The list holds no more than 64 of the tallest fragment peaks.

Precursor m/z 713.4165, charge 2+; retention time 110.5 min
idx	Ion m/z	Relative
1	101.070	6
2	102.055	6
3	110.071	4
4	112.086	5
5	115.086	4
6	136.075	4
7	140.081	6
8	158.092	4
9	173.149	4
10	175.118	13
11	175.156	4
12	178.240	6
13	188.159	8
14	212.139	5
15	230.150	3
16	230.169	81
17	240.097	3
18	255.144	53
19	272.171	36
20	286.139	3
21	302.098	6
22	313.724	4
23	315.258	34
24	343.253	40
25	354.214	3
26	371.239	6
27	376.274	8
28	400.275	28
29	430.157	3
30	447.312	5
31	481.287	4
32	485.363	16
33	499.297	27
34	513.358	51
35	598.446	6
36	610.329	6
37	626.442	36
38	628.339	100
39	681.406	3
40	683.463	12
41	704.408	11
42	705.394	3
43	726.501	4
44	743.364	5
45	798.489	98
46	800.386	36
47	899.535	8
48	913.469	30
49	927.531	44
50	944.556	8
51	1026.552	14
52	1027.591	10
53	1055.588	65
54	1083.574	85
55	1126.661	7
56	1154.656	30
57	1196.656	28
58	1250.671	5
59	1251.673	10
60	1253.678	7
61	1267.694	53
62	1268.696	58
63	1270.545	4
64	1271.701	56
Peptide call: [TMT6plex]-LGLLGDEQVPR - firm
Chemical formula: C60[13C]4H109N16[15N]O19 | Calculated monoisotopic mass: 1424.8190 Da | Precursor error: -0.4 ppm | Bond coverage: 10 of 10 | Organism: Felis catus | Precursor neutral mass: 1424.818 Da | Order not fixed by the main ion series: none
Peak identities: 175.118 y1, 272.171 y2, 371.239 y3, 499.297 y4, 628.339 y5, 743.364 y6, 800.386 y7, 913.469 y8, 1026.552 y9, 1083.574 y10, 343.253 b1, 400.275 b2, 513.358 b3, 626.442 b4, 683.463 b5, 798.489 b6, 927.531 b7, 1055.588 b8, 1154.656 b9, 158.092 y1-NH3, 255.144 y2-NH3, 354.214 y3-NH3, 481.287 y4-H2O, 610.329 y5-H2O, 315.258 a1, 485.363 a3, 598.446 a4, 899.535 a7, 1027.591 a8, 1126.661 a9, 704.408 precursor-H2O++, 286.139 int. LGD, 302.098 int. GDE, 430.157 int. GDEQ, 101.070 immonium Q, 102.055 immonium E, 112.086 immonium R-NH3, 230.169 whole tag

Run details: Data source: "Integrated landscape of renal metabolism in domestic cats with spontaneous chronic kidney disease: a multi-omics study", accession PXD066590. The sample was taken from Felis catus. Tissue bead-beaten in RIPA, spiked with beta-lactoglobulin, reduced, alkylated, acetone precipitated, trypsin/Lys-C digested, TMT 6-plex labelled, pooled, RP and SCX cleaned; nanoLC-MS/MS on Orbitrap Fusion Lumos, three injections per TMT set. Sample conditions: material: kidney cortex. enzyme=trypsin. Instrument = Orbitrap Fusion Lumos.